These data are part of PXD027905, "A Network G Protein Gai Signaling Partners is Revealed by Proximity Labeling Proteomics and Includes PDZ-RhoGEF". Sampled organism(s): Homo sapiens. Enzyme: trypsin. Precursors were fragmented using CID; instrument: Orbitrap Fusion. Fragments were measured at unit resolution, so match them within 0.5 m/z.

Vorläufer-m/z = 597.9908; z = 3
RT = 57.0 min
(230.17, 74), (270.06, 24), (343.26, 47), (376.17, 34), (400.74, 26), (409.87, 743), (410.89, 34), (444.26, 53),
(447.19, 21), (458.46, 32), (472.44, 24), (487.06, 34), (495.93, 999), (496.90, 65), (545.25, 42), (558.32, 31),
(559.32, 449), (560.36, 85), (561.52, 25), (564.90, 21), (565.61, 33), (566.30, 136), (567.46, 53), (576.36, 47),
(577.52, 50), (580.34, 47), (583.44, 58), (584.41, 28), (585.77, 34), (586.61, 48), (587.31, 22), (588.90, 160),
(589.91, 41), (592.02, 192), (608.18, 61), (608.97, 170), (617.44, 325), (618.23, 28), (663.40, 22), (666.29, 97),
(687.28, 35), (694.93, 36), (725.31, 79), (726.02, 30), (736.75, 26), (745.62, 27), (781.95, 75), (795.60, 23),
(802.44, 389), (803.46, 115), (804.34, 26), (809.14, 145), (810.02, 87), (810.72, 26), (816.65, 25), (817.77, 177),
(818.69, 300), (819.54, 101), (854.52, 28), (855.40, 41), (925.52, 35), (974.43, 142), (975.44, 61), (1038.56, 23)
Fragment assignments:
ion	m/z
y5	818.69
y5++	409.87
y7++ +GD	495.93
y9++ +QD	617.44
b1 +[TMT6plex]-I	343.26
b3 +TD	559.32
b4 +Q	687.28
b5 +D	802.44
b7 +GD	974.43
b9++ +K[TMT6plex]G	694.93
b10++ +T	745.62
precursor-H2O+++	592.02
b3 iso1	560.36
b5 iso1	803.46
y5 iso1	819.54
b7 iso1	975.44
Call: [TMT6plex]-ITDQDGDK[TMT6plex]GTQR [near certain]
PTMs: a TMT 6/10/11-plex tag on the N-terminus and a TMT 6/10/11-plex tag on K8
Elemental formula: C68[13C]8H128N20[15N]2O27
Calculated mass: 1790.9528 Da
Precursor error: -1.3 ppm
Intensity explained: 62%
Backbone bonds with an ion: 7 of 11
Protein: Sodium-coupled neutral amino acid symporter 1 (SLC38A1, Q9H2H9)
Position in protein: 441-452
Stretches of unproven order: T2-D3, G6-D7, K8-G9, Q11-R12